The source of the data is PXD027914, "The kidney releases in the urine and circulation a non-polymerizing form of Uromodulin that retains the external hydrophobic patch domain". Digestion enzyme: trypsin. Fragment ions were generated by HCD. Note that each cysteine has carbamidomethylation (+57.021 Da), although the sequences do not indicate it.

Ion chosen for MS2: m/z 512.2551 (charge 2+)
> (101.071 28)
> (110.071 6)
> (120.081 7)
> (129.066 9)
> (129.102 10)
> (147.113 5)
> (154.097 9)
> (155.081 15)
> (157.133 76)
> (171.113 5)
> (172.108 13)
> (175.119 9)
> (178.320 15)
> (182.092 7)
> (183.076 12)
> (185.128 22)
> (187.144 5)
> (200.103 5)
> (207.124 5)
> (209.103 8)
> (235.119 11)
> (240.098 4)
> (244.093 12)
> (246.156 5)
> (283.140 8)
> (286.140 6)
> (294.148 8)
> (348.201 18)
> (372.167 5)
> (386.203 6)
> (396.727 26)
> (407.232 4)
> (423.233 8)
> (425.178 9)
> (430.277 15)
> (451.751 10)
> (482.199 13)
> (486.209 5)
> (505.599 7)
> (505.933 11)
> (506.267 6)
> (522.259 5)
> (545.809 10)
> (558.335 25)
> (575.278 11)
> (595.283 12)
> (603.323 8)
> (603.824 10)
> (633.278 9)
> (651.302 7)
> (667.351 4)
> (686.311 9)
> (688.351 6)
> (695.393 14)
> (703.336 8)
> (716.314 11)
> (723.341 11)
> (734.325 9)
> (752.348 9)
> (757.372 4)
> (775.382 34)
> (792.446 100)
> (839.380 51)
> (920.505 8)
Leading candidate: AISTEDLM[Oxidation]K (near certain)
Formula: C42H74N10O17S
Precursor mass error: +0.2 ppm
Intensity explained: 28%
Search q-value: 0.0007
Order not fixed by the main ion series: A1-I2
Assigned peaks:
ion	m/z
y1 +K	147.113
y2 +M[Oxidation]	294.148
y3 +L	407.232
y4 +D	522.259
y5 +E	651.302
y6 +T	752.348
y7 +S	839.380
b2 +AI	185.128
y1-H2O	129.102
y6-CH4SO	688.351
y7-CH4SO	775.382
a2	157.133